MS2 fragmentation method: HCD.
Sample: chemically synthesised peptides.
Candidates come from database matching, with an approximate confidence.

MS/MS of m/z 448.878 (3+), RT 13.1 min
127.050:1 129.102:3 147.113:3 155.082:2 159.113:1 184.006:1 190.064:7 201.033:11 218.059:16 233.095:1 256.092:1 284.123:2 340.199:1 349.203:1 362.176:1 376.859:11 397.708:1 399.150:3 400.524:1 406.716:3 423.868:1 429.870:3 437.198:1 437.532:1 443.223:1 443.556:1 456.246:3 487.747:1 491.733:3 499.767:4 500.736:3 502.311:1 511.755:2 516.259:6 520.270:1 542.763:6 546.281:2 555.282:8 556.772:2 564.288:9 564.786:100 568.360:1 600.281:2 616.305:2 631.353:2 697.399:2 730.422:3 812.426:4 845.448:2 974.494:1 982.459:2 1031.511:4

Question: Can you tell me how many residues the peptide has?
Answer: Residues: 12.

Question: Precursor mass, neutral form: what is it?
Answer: The m/z less the proton mass (1.00728), all multiplied by 3, is 1343.612 Da.

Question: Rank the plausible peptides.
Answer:
  GC[Carbamidomethyl]ESVDEGKVHK [very high]

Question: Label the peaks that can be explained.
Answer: 147.113 = y1, 568.360 = y5, 697.399 = y6, 349.203 = y6 2+, 812.426 = y7, 406.716 = y7 2+, 456.246 = y8 2+, 499.767 = y9 2+, 564.288 = y10 2+, 429.870 = y11 3+, 218.059 = b2, 129.102 = y1-H2O, 340.199 = y6-H2O 2+, 397.708 = y7-H2O 2+, 555.282 = y10-H2O 2+, 190.064 = a2
Probably co-isolated: GC[Carbamidomethyl]PGEDVERAQK, 3+, precursor 449.21. Ions: 502.311 = y4, 631.353 = y5, 730.422 = y6, 845.448 = y7, 974.494 = y8, 1031.511 = y9